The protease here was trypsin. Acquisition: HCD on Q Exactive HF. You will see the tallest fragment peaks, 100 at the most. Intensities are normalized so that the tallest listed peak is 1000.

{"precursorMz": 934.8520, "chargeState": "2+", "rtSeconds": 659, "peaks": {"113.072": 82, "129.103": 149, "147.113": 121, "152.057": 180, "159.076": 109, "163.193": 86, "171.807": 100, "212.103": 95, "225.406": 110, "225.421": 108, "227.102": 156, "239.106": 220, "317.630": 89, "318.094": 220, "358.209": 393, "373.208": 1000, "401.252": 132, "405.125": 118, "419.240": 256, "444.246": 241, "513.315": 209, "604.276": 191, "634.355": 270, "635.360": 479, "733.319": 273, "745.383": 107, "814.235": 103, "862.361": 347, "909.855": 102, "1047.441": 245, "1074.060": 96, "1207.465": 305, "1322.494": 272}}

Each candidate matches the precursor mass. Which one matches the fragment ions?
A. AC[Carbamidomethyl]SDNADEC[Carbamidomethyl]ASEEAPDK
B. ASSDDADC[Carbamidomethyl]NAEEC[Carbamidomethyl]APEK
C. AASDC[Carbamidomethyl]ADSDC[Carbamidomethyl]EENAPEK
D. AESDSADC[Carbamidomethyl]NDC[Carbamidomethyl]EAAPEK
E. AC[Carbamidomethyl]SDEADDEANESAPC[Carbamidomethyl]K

Choose B, ASSDDADC[Carbamidomethyl]NAEEC[Carbamidomethyl]APEK. Totals of matched b and y ions: 1 for A, 10 for B, 3 for C, 3 for D and 1 for E.

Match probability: 99%
Explained peaks:
129.103 → y1-H2O
147.113 → y1
159.076 → b2
227.102 → internal-PE
318.094 → internal-SDD
373.208 → y3
405.125 → internal-SSDD
444.246 → y4
604.276 → y5
733.319 → y6
862.361 → y7
1047.441 → y9
1207.465 → y10
1322.494 → y11